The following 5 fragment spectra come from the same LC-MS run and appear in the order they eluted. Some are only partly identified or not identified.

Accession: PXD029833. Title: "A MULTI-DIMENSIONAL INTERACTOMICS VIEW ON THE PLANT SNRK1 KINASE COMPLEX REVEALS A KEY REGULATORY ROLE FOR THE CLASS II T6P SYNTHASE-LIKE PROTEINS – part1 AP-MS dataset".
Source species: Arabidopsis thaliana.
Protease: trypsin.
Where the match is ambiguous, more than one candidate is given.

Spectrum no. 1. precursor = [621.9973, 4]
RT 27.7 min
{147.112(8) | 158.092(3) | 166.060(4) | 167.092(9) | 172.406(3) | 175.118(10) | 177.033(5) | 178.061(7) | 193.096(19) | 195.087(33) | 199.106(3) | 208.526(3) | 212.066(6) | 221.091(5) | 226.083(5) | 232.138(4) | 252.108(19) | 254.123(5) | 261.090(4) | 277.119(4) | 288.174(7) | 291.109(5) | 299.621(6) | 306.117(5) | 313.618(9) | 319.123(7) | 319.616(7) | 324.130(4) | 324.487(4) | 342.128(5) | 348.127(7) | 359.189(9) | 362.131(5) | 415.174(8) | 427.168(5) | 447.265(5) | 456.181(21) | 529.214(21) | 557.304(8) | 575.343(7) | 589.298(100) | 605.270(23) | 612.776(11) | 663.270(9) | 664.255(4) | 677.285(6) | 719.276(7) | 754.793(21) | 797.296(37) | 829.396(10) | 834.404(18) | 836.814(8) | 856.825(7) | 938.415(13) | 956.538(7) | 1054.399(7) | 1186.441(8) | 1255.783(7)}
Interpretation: GHGYNNGGGYANHHDSNNYHGEN
Est. probability: 90%
Chemical formula: C102H133N37O38; Calculated mass: 2483.9612 Da; Measured neutral mass: 2483.960 Da
Annotated peaks: 319.123 = y3 +GEN, 456.181 = y4 +H, 1186.441 = y10, 719.276 = y12++ +NH, 754.793 = y13++ +A, 195.087 = b2 +GH, 252.108 = b3 +G, 415.174 = b4 +Y, 529.214 = b5 +N, 313.618 = b6-NH3++, 342.128 = b7-NH3++, 797.296 = b9-NH3, 167.092 = a2, 306.117 = internal-HGE-H2O, 324.130 = internal-HGE

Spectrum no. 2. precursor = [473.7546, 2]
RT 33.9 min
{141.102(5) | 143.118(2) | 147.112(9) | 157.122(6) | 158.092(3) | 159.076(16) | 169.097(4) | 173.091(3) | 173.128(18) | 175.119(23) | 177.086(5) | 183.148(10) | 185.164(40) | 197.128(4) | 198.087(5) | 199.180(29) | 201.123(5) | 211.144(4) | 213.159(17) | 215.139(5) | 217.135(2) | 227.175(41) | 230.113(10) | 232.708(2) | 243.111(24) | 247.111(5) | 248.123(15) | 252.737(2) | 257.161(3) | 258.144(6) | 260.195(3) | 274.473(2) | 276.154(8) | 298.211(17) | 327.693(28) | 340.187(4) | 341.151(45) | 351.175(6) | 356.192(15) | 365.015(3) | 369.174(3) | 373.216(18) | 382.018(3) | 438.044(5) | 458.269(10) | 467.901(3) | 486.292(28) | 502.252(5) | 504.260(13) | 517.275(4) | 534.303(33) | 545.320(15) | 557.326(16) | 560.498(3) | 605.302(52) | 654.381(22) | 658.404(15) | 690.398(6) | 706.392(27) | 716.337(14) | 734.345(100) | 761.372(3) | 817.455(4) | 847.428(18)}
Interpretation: VLETMPTR
Est. probability: 95%
Chemical formula: C40H71N11O13S; Calculated mass: 945.4954 Da; Measured neutral mass: 945.495 Da
Annotated peaks: 175.119 = y1 +R, 373.216 = y3 +PT, 504.260 = y4 +M, 605.302 = y5 +T, 734.345 = y6 +E, 847.428 = y7 +L, 213.159 = b2 +VL, 158.092 = y1-NH3, 356.192 = y3-NH3, 716.337 = y6-H2O, 185.164 = a2

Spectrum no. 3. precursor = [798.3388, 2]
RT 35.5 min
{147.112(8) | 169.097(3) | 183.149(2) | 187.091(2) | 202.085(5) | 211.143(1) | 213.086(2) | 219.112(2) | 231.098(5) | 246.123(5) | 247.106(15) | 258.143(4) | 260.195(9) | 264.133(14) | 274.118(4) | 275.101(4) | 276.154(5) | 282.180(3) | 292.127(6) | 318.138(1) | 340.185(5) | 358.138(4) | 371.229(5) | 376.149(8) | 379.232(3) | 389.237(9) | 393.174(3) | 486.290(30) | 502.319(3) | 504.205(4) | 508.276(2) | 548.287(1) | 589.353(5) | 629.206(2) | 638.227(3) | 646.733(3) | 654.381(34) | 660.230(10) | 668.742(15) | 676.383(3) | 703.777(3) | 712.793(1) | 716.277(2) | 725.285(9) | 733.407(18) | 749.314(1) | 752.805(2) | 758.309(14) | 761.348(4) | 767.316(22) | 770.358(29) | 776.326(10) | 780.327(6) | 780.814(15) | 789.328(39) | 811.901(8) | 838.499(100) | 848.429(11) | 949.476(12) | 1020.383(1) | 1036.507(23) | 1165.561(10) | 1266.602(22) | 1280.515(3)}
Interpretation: unassigned
Measured neutral mass: 1594.663 Da

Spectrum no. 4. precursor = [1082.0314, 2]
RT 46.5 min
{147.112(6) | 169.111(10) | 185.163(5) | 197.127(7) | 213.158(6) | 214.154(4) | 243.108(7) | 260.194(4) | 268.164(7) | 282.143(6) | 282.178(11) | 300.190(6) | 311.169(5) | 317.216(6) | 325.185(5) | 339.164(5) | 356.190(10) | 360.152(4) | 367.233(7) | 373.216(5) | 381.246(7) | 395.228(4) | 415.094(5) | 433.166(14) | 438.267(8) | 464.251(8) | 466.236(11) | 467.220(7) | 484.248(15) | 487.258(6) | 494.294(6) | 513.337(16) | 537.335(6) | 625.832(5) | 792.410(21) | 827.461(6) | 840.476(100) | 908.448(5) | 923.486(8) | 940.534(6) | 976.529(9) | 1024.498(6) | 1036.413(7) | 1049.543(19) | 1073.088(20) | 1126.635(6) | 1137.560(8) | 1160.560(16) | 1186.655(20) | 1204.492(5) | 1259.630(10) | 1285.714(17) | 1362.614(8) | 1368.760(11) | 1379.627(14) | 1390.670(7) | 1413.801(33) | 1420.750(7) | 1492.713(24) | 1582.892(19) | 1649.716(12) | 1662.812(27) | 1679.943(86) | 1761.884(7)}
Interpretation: unknown
Measured neutral mass: 2162.048 Da

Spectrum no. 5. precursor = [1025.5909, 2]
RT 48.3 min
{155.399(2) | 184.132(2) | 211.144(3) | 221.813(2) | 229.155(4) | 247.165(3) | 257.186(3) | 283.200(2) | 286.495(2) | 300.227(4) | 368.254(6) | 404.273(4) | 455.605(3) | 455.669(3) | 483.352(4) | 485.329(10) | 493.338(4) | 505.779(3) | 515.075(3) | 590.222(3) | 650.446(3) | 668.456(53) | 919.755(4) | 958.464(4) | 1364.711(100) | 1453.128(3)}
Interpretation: not identified
Measured neutral mass: 2049.167 Da